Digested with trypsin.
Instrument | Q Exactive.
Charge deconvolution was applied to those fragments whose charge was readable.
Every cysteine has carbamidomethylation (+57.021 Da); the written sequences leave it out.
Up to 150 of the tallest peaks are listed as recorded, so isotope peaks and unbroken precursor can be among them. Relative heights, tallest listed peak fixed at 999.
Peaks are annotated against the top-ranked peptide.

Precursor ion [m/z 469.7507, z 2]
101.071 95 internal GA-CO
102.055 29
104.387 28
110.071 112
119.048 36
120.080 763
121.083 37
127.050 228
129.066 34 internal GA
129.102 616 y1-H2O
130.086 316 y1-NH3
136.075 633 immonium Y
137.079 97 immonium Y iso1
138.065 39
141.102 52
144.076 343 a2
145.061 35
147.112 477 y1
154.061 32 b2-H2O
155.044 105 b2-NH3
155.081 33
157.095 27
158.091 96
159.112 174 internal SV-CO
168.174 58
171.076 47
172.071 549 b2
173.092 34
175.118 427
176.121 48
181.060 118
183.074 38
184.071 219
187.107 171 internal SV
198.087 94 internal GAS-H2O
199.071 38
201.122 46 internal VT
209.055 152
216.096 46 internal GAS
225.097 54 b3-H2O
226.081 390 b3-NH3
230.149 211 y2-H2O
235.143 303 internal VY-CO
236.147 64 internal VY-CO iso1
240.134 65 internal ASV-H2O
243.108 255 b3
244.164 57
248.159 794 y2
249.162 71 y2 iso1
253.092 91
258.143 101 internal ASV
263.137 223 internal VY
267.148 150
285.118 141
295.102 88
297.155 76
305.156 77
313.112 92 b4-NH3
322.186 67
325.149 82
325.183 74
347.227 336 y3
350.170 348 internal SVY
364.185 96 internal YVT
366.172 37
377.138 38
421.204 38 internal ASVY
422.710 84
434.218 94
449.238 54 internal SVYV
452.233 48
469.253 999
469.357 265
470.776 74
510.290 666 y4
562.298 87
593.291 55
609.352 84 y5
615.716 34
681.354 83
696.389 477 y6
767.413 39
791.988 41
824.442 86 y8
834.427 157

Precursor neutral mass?
The m/z less the proton mass (1.00728), all multiplied by 2, is 937.487 Da.

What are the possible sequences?
NGASVYVTK
Certainty: confident

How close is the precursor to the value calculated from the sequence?
A theoretical m/z of 469.7507 puts the error at -0.1 ppm.

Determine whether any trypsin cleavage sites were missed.
No site was missed.

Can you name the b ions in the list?
b2 and b3.

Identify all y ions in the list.
y1, y2, y3, y4, y5, y6 and y8.